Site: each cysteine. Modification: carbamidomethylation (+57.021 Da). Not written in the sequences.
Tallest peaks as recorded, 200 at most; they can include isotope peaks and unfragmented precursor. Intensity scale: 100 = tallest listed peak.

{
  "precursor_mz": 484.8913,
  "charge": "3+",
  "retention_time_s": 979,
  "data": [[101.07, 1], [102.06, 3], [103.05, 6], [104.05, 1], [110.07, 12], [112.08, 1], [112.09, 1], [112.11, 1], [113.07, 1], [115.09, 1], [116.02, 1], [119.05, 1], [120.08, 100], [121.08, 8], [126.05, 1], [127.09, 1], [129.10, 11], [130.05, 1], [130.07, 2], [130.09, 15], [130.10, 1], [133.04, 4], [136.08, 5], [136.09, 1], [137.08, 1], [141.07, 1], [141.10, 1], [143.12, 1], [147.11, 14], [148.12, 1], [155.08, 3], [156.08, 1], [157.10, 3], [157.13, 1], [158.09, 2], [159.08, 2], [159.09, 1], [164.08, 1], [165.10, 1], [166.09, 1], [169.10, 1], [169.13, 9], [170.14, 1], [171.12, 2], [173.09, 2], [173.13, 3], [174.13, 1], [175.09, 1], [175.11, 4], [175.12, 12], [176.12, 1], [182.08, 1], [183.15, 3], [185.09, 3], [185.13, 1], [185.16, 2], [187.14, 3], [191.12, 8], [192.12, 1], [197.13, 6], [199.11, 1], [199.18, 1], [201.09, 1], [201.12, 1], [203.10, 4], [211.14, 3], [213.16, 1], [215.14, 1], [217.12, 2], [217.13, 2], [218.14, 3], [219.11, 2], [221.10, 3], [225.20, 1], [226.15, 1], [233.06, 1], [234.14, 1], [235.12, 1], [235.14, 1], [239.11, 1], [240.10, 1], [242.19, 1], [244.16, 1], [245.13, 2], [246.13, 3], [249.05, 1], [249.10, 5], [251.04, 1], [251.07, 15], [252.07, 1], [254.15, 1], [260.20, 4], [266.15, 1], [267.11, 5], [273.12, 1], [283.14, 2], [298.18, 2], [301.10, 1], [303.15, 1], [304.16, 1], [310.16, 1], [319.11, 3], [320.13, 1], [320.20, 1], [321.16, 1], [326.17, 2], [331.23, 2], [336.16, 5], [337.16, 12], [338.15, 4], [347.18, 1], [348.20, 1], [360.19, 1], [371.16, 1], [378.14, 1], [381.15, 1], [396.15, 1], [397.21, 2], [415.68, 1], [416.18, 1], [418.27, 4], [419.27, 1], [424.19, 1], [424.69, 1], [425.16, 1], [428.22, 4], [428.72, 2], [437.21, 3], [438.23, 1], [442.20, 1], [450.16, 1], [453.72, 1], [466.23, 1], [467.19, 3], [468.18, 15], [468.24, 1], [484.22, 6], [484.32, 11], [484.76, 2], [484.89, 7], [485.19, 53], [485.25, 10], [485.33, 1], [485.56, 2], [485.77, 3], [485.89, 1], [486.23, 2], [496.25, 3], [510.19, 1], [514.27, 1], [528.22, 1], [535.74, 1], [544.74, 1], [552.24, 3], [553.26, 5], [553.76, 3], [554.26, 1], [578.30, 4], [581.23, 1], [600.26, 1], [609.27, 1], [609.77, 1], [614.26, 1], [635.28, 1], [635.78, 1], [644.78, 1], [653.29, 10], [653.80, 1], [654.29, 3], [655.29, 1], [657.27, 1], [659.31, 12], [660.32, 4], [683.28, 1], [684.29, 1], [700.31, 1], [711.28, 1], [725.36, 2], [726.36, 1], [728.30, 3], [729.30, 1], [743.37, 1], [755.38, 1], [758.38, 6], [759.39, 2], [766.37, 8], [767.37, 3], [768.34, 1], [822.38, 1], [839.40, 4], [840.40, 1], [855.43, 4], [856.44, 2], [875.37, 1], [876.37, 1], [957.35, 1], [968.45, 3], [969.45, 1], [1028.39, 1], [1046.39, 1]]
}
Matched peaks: 147.11 y1, 260.20 y2, 331.23 y3, 418.27 y4, 578.30 y5, 725.36 y6, 839.40 y7, 968.45 y8, 553.26 y9 2+, 219.11 b2, 614.26 b5, 728.30 b6, 875.37 b7, 129.10 y1-H2O, 130.09 y1-NH3, 242.19 y2-H2O, 201.12 y4-NH3 2+, 822.38 y7-NH3, 544.74 y9-NH3 2+, 609.27 y10-NH3 2+, 711.28 b6-NH3, 644.78 b11-H2O 2+, 191.12 a2, 700.31 a6, 484.89 p 3+, 141.07 SA-H2O internal, 157.13 AI-CO internal, 159.08 SA internal, 173.09 AE-CO internal, 185.13 AI internal, 201.09 AE internal, 239.11 EH-CO internal, 249.10 EH-H2O internal, 267.11 EH internal, 301.10 CSA-H2O internal, 319.11 CSA internal, 320.13 AEH-H2O internal, 338.15 AEH internal, 378.14 EHE-H2O internal, 381.15 HEN internal, 396.15 EHE internal, 467.19 AEHE internal, 510.19 EHEN internal, 528.22 HENF internal, 102.06 imm(E), 110.07 imm(H), 120.08 imm(F), 133.04 imm(C(cam)), 121.08 imm(F) isotope, 148.12 y1 isotope, 192.12 a2 isotope, 419.27 y4 isotope, 553.76 y9 2+ isotope, 554.26 y9 2+ 2nd isotope, 609.77 y10-NH3 2+ isotope, 726.36 y6 isotope, 729.30 b6 isotope, 840.40 y7 isotope, 876.37 b7 isotope, 969.45 y8 isotope
Peptide: FAEHENFCSAIK (0.99)
Mods: only the fixed ones | Elemental formula: C64H93N17O20S | Precursor error: +1.2 ppm | Share of listed intensity explained: 42% | Backbone bonds with an ion: 10 of 11 | Measured neutral mass: 1451.652 Da

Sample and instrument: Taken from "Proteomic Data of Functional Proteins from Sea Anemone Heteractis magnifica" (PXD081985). The peptides result from digestion with trypsin. Instrument: Q Exactive, HCD.